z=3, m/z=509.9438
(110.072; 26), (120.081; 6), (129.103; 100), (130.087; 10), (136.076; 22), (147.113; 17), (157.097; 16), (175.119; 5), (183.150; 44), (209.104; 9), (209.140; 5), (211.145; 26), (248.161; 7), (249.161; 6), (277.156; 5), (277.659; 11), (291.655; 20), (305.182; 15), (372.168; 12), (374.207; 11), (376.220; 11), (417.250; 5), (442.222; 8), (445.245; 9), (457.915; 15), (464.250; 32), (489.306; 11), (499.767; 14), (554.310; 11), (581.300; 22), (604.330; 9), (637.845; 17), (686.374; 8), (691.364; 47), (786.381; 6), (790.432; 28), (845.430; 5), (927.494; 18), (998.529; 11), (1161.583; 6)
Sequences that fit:
- GVPLYAHVSDLAGTK 99%
Modifications: none
Chemical formula: C69H110N18O21
Organism: Gibberella zeae
Fragment annotation: 110.072: imm H; 129.103: a2; 130.087: y1-NH3; 136.076: imm Y; 147.113: y1; 157.097: b2; 183.150: internal PL-CO; 209.104: internal AH; 211.145: internal PL; 248.161: y2; 249.161: internal LY-CO; 277.156: internal LY; 305.182: y3; 372.168: internal YAH; 374.207: internal PLY; 376.220: y4; 445.245: internal PLYA; 457.915: y13+++; 464.250: y9++; 489.306: y5; 499.767: y10++; 581.300: y11++; 604.330: y6; 637.845: y12++; 686.374: y13++; 691.364: y7; 790.432: y8; 927.494: y9; 998.529: y10; 1161.583: y11

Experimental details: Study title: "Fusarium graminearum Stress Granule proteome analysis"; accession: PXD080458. The biological source of the sample is Fusarium graminearum. Conditions of this sample: extract: stress granule-enriched fraction. Digestion was done with trypsin. MS used: Q Exactive.